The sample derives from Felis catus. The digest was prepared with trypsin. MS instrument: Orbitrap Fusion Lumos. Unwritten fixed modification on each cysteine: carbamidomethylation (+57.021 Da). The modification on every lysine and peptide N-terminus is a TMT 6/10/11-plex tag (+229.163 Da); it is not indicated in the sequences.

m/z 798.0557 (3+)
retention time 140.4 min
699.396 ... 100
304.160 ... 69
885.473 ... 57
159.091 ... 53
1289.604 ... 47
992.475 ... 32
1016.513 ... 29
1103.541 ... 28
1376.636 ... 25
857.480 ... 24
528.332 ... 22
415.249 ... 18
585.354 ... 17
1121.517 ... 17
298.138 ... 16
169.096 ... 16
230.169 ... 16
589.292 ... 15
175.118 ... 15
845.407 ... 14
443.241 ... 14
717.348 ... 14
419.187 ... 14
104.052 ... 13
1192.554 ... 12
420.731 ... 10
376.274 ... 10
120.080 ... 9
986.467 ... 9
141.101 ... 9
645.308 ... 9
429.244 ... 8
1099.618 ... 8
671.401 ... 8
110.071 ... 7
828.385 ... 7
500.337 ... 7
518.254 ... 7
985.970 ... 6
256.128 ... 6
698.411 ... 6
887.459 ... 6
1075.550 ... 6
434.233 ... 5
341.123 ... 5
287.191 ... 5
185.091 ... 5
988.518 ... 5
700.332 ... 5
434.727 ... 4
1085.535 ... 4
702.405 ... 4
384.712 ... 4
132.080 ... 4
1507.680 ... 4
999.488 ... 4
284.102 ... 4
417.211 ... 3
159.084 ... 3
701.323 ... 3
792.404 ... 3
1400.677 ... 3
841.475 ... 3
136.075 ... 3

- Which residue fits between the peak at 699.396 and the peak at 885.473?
  gap=186.077; residue=tryptophan (W); residue mass=186.079

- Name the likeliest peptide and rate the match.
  {"GQLGNWMSPAEFQQAVDER": "99%"}

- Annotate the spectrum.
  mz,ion
104.052,imm(M)
120.080,imm(F)
141.101,int(PA-CO)
159.091,imm(W)
169.096,int(PA)
175.118,y1
185.091,int(SP)
230.169,tag ion
256.128,int(SPA)
287.191,b1
298.138,int(PAE)
304.160,y2
415.249,b2
419.187,y3
500.337,a3
518.254,y4
528.332,b3
585.354,b4
589.292,y5
645.308,y11++
671.401,a5
699.396,b5
701.323,int(PAEFQQ)
717.348,y6
828.385,y7-NH3
845.407,y7
857.480,a6
885.473,b6
988.518,a7
992.475,y8
999.488,b7-NH3
1016.513,b7
1075.550,a8
1085.535,b8-H2O
1103.541,b8
1121.517,y9
1192.554,y10
1289.604,y11
1376.636,y12
1400.677,b11
1507.680,y13

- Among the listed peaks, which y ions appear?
  y1, y2, y3, y4, y5, y6, y7, y8, y9, y10, y11, y12 and y13.

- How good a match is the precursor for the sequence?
  The error is -1.2 ppm, given a calculated m/z of 798.0566.

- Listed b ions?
  b1, b2, b3, b4, b5, b6, b7, b8 and b11.